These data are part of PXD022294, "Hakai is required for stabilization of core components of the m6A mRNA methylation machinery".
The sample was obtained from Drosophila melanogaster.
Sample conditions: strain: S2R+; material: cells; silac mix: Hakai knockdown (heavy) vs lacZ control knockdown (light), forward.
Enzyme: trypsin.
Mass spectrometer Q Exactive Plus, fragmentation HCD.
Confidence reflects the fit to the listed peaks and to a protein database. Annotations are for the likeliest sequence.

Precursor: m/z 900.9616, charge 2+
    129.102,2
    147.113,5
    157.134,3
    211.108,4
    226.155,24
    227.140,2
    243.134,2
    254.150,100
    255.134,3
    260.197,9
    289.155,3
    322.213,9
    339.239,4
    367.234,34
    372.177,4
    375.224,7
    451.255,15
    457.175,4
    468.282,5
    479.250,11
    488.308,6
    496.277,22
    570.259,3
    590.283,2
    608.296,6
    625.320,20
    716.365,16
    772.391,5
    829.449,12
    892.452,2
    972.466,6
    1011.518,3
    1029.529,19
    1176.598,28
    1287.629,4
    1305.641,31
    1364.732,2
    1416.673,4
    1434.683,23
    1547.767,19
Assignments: y1 +K (147.113); y2 +L (260.197); y3 +D (375.224); y4 +L (488.308); y5 +C[+125.0477] (716.365); y6 +L (829.449); y8 +EA (1029.529); y9 +F (1176.598); y10 +E (1305.641); y11 +E (1434.683); y12 +L (1547.767); b2 +[+26.0157]-LN (254.150); b3 +L (367.234); b4 +E (496.277); b5 +E (625.320); b6 +F (772.391); b8 +EA (972.466); y1-18 (129.102); y8-18 (1011.518); y10-18 (1287.629); y11-18 (1416.673); b4-17 (479.250); b5-17 (608.296); a2 (226.155); a3 (339.239); a4 (468.282); precursor-17^2 (892.452); int LE (243.134); int LEE (372.177); int C[+125.0477]LD (457.175); int LC[+125.0477]LD (570.259)
Best candidate: [+26.0157]-LNLEEFEALC[+125.0477]LDLK
Est. probability: 80%
Observed mass: 1799.909 Da